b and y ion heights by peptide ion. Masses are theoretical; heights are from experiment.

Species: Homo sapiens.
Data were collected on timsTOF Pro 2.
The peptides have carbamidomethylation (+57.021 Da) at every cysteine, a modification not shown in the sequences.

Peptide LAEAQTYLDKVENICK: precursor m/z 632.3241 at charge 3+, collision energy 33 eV
    1510.757(59.3) = y12
    1281.651(8.5) = y10
    1118.587(52.5) = y9
    1005.503(38.1) = y8
    1005.489(49.2) = b9
    891.441(53.4) = y15(2+)
    890.476(38.1) = y7
    890.462(44.1) = b8
    855.922(80.5) = y14(2+)
    791.401(100.0) = y13(2+)
    762.381(75.4) = y6
    755.882(95.8) = y12(2+)
    691.853(76.3) = y11(2+)
    681.351(36.5) = b12(2+)
    663.313(56.8) = y5
    641.329(54.2) = y10(2+)
    534.270(54.2) = y4
    513.267(84.7) = b5
    314.171(75.4) = b3

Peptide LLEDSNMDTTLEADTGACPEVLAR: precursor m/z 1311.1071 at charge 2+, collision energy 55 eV
    1548.673(47.9) = b14
    1259.605(10.2) = y12
    1188.568(97.9) = y11
    1120.483(43.9) = b10
    972.493(94.9) = y9
    918.387(68.4) = b8
    844.435(75.5) = y7
    803.360(26.5) = b7
    684.404(100.0) = y6
    471.245(46.9) = b4

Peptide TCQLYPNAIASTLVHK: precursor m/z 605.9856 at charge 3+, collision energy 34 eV
    1313.721(19.6) = y12
    1150.658(36.6) = y11
    1132.546(24.7) = b10
    1053.605(32.0) = y10
    948.424(38.1) = b8
    939.562(27.8) = y9
    877.387(27.3) = b7
    868.525(33.0) = y8
    777.936(46.4) = y14(2+)
    763.344(40.7) = b6
    755.441(92.8) = y7
    684.404(96.4) = y6
    666.292(37.1) = b5
    657.364(47.4) = y12(2+)
    597.372(95.9) = y5
    575.833(47.9) = y11(2+)
    503.228(100.0) = b4
    496.324(56.2) = y4
    434.766(50.0) = y8(2+)
    390.144(51.5) = b3
    383.240(39.2) = y3
    284.172(62.9) = y2

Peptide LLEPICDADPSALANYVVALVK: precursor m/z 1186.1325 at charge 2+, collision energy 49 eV
    1344.789(100.0) = y13
    1089.667(40.2) = y10
    1027.476(69.1) = b9
    912.450(40.2) = b8
    905.545(72.0) = y8
    841.412(78.5) = b7
    726.385(43.0) = b6
    628.439(64.5) = y6
    566.355(86.9) = b5
    529.371(61.7) = y5
    359.265(98.1) = y3

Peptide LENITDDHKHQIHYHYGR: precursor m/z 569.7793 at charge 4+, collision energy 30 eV
    1210.586(21.9) = y9
    1203.575(7.9) = b10
    1073.528(40.4) = y8
    960.467(48.2) = y15(2+)
    945.469(68.4) = y7
    903.925(74.6) = y14(2+)
    853.401(81.6) = y13(2+)
    832.385(59.7) = y6
    795.887(76.3) = y12(2+)
    738.374(93.0) = y11(2+)
    695.326(100.0) = y5
    669.844(88.6) = y10(2+)
    605.797(82.5) = y9(2+)
    537.267(93.8) = y8(2+)
    532.263(68.4) = y4
    395.204(82.5) = y3
    357.177(78.1) = b3
    243.134(96.5) = b2

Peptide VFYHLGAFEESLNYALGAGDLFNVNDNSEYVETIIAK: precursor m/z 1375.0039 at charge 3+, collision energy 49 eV
    1594.796(45.2) = y14
    1530.246(34.9) = y28(2+)
    1314.642(68.7) = b24(2+)
    1208.086(47.0) = b22(2+)
    1135.053(60.3) = y21(2+)
    1071.023(47.6) = y19(2+)
    991.986(45.8) = b18(2+)
    936.540(30.7) = y8
    928.457(39.2) = y16(2+)
    871.415(100.0) = b15(2+)
    788.409(42.2) = b7
    674.408(60.3) = y6

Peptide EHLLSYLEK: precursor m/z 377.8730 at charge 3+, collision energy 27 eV
    580.309(29.3) = b5
    552.303(65.1) = y4
    493.277(70.7) = b4
    389.239(55.0) = y3
    380.193(56.9) = b3
    267.109(100.0) = b2

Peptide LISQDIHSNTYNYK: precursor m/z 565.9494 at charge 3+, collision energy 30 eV
    1382.634(3.8) = y11
    1254.575(16.7) = y10
    1139.548(29.3) = y9
    1026.464(3.4) = y8
    889.405(24.7) = y7
    735.336(100.0) = y12(2+)
    691.820(25.1) = y11(2+)
    627.791(45.6) = y10(2+)
    587.282(18.2) = y4
    570.278(47.1) = y9(2+)
    557.293(11.4) = b5
    513.736(43.3) = y8(2+)
    445.206(23.6) = y7(2+)
    424.219(25.9) = y3
    310.176(31.6) = y2

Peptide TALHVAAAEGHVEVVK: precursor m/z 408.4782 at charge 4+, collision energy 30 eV
    1109.595(27.9) = y11
    1038.558(38.5) = y10
    967.521(7.4) = y9
    767.441(45.9) = y7
    710.420(28.7) = y6
    593.341(52.4) = b6
    573.361(63.1) = y5
    522.303(53.3) = b5
    474.292(54.1) = y4
    423.235(54.9) = b4
    355.713(100.0) = y6(2+)

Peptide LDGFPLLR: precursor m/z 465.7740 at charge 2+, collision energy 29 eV
    817.457(75.1) = y7
    702.430(100.0) = y6
    530.261(20.5) = b5
    498.340(75.1) = y4
    401.287(30.3) = y3
    288.203(45.9) = y2
    286.140(36.8) = b3

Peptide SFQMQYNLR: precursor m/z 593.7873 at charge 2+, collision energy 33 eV
    952.467(36.7) = y7
    899.372(18.1) = b7
    824.408(100.0) = y6
    785.329(4.2) = b6
    693.368(58.6) = y5
    565.309(54.8) = y4
    402.246(50.2) = y3
    363.166(38.0) = b3

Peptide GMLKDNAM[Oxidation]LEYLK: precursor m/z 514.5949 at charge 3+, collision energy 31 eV
    1484.749(3.5) = y12
    1112.529(17.7) = y9
    997.502(30.2) = y8
    883.459(31.8) = y7
    877.391(35.7) = b8
    812.422(19.6) = y6
    730.355(18.0) = b7
    698.336(39.2) = b12(2+)
    677.358(31.8) = y11(2+)
    665.387(35.7) = y5
    659.318(23.5) = b6
    620.816(100.0) = y10(2+)
    552.303(13.7) = y4
    545.275(23.1) = b5
    423.260(36.1) = y3

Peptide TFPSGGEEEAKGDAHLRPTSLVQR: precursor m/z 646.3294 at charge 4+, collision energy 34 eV
    1075.551(47.1) = y20(2+)
    889.487(82.7) = y16(2+)
    824.966(73.5) = y15(2+)
    789.447(76.0) = y14(2+)
    725.400(85.1) = y13(2+)
    639.375(100.0) = y11(2+)
    402.246(70.3) = y3

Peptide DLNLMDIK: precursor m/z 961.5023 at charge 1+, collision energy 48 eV
    846.475(44.8) = y7
    815.397(100.0) = b7
    702.313(70.3) = b6
    587.286(51.5) = b5
    506.264(92.1) = y4
    456.245(56.3) = b4
    343.161(38.2) = b3
    260.197(64.3) = y2